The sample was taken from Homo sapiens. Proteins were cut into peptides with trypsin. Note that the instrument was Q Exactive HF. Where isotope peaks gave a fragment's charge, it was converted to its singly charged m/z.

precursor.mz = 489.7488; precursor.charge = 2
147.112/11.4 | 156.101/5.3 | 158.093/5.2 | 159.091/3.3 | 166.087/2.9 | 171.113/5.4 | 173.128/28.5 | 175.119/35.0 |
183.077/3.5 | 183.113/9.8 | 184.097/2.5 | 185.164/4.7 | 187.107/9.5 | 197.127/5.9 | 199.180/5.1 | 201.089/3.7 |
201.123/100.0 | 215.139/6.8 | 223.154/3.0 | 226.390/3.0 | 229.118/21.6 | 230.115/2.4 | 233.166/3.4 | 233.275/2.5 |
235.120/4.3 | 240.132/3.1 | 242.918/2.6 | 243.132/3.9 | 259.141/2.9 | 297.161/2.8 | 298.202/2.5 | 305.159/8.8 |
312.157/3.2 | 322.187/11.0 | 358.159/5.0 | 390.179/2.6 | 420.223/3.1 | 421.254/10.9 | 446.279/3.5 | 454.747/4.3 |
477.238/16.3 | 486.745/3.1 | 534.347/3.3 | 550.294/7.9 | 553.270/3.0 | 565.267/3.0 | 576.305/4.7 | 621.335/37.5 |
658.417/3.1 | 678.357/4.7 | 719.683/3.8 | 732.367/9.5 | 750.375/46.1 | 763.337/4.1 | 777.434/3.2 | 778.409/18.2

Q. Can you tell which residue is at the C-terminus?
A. Arginine, R.

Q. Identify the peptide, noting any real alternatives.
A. DLEAEVFR
ID confidence: near certain

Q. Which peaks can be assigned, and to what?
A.
  158.093 y1-NH3
  175.119 y1
  201.123 a2
  215.139 int(LE-CO)
  229.118 b2
  243.132 int(LE)
  305.159 y2-NH3
  322.187 y2
  358.159 b3
  421.254 y3
  550.294 y4
  621.335 y5
  732.367 y6-H2O
  750.375 y6

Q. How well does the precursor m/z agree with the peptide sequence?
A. Theoretical m/z = 489.7482, thus error = +1.3 ppm.

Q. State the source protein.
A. Neurabin-1 (PPP1R9A, Q9ULJ8), residues 812 to 819.

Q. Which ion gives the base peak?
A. For m/z 201.123, the assignment is a2: the first 2 residues (DL), charge 1+, minus CO.